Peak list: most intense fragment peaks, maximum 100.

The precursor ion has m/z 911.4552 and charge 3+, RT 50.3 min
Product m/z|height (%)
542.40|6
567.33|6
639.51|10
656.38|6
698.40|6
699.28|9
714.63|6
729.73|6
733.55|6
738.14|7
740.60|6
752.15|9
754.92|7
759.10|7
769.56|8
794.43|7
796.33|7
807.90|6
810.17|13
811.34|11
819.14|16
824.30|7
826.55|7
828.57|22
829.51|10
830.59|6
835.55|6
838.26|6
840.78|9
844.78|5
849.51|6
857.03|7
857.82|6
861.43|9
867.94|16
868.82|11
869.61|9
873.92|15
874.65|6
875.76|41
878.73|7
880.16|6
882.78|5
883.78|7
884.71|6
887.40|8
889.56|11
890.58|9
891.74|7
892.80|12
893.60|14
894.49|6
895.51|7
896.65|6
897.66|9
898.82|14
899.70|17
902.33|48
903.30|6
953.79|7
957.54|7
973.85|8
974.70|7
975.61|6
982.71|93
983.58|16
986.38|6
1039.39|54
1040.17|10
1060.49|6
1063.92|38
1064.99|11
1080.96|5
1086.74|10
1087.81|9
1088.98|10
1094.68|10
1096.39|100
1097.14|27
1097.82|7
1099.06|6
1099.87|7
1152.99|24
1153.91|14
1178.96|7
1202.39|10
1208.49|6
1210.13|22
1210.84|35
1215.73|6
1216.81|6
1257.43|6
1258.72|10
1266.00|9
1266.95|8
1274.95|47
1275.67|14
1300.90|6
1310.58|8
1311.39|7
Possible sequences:
1) IAEDLNLDVIQLHGDEEPADADALR [0.99]
Calculated monoisotopic mass: 2731.3301 Da
Precursor error: +5.0 ppm
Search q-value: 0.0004
Protein match: N-(5'-phosphoribosyl)anthranilate isomerase (trpF, A3F3G6)
Species: Bacillus subtilis
Explained peaks:
1096.39 → y20²⁺
982.71 → y18²⁺
1039.39 → y19²⁺
1274.95 → y23²⁺
875.76 → y16²⁺
1152.99 → y21²⁺
828.57 → y8
1210.13 → y22²⁺
819.14 → y15²⁺
873.92 → y24³⁺
1086.74 → y10
1094.68 → b20²⁺
1258.72 → y12
829.51 → y8 13C
1087.81 → y10 13C
769.56 → b7
1310.58 → y24²⁺
754.92 → y14²⁺
957.54 → y9
542.40 → b5
698.40 → y13²⁺
656.38 → b6

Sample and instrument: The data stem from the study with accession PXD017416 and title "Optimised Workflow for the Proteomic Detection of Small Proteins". The specimen is from Bacillus subtilis subsp. subtilis str. 168. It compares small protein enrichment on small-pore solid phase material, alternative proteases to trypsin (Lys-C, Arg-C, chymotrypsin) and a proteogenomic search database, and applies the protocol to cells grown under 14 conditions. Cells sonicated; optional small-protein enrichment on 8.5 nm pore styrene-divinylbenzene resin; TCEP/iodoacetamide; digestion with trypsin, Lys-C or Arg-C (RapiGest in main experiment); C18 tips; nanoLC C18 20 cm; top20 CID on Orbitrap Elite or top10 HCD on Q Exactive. Peptides were generated by digestion with trypsin. These are CID spectra. Fragment masses are of low resolution, good to about 0.5 m/z.